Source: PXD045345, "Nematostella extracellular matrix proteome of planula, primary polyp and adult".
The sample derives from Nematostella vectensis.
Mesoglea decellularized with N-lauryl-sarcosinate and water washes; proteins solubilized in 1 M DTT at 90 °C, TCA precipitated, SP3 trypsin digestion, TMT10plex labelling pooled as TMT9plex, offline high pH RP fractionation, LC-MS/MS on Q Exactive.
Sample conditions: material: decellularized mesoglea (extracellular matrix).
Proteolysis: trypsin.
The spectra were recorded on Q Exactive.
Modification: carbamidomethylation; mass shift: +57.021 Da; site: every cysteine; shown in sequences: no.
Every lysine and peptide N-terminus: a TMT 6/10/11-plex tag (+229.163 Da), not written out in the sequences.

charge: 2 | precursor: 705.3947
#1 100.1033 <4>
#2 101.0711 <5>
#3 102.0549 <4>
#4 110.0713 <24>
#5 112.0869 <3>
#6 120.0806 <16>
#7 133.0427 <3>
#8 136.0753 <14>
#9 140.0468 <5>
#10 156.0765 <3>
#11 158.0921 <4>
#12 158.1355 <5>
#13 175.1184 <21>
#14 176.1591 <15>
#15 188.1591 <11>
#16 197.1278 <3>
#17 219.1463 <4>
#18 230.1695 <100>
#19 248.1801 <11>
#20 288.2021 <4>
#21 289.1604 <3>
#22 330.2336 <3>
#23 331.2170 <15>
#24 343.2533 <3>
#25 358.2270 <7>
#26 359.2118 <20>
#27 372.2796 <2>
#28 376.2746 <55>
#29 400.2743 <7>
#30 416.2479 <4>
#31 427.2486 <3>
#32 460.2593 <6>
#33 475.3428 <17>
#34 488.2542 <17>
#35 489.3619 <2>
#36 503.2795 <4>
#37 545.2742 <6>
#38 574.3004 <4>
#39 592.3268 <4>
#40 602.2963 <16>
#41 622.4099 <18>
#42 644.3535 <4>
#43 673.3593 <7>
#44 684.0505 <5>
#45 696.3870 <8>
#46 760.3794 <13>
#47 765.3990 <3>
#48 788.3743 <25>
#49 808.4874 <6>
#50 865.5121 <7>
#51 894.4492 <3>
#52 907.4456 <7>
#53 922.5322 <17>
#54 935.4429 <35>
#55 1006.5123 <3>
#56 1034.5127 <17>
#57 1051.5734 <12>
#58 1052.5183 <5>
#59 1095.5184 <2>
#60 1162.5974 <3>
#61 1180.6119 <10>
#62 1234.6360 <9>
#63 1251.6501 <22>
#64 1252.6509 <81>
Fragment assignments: y1 +K = 376.2746, y2 +V = 475.3428, y3 +F = 622.4099, y4 +W = 808.4874, y5 +G = 865.5121, y6 +G = 922.5322, y7 +E = 1051.5734, b1 +E = 359.2118, b2 +E = 488.2542, b3 +G = 545.2742, b4 +G = 602.2963, b5 +W = 788.3743, b6 +F = 935.4429, b7 +V = 1034.5127, a1 = 331.2170, a2 = 460.2593, a4 = 574.3004, a5 = 760.3794, a6 = 907.4456, a7 = 1006.5123, precursor-H2O++ = 696.3870, immonium E = 102.0549, immonium F = 120.0806, whole tag = 230.1695
Best candidate: EEGGWFVK (0.99)
Elemental formula: C61[13C]8H102N12[15N]2O17
Error: -0.6 ppm
Explained intensity: 57%